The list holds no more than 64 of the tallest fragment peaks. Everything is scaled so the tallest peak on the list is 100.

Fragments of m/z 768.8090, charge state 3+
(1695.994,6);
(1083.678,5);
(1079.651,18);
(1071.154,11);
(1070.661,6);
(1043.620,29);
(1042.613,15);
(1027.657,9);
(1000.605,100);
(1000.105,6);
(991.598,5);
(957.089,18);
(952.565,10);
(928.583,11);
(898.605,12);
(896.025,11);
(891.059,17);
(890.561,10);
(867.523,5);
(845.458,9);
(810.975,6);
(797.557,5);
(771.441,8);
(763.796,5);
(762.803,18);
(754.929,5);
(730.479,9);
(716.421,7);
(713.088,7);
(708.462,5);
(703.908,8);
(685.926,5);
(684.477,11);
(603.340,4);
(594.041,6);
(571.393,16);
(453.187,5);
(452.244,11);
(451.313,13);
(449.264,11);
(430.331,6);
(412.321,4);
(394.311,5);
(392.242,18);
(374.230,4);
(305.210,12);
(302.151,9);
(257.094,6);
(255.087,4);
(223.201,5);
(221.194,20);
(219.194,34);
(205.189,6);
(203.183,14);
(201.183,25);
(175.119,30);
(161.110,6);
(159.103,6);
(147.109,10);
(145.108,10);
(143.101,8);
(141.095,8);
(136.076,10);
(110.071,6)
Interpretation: (itraq8)-SGPGLEK(itraq8)ETLLGLILR
Match probability: 0.99
Alternative assignments: none found
Modifications: an iTRAQ 8-plex tag on the N-terminus and an iTRAQ 8-plex tag on K7
Molecular formula: C90[13C]14H182N26[15N]2O29
Monoisotopic mass: 2303.4038 Da
Precursor mass error: +0.6 ppm
Intensity explained: 46%
Backbone bonds with an ion: 13 of 15
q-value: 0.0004
Protein: RING-type E3 ubiquitin transferase (hUfd2, B7FZ62)
Position in protein: 440-455
Organism: Phaeodactylum tricornutum
Measured neutral mass: 2303.405 Da
Order not fixed by the main ion series: P3-G4
Fragment annotation:
y1: 175.119
cleaved tag: 305.210
b1: 392.242
b2: 449.264
y5: 571.393
b4: 603.340
y6: 684.477
b8++: 703.908
b5: 716.421
y10++: 730.479
p-H2O+++: 762.803
y7: 797.557
b10++: 810.975
b6: 845.458
b11++: 867.523
b12++: 896.025
y8: 898.605
y14++: 928.583
b13++: 952.565
y15++: 957.089
b14-H2O++: 1000.105
b14-NH3++: 1000.605
y9: 1027.657

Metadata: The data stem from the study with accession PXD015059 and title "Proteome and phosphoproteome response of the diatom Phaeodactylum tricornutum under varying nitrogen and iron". The material is from Phaeodactylum tricornutum. Conditions of this sample: material: cells. Proteins were digested with trypsin. Acquisition instrument: LTQ Orbitrap Velos.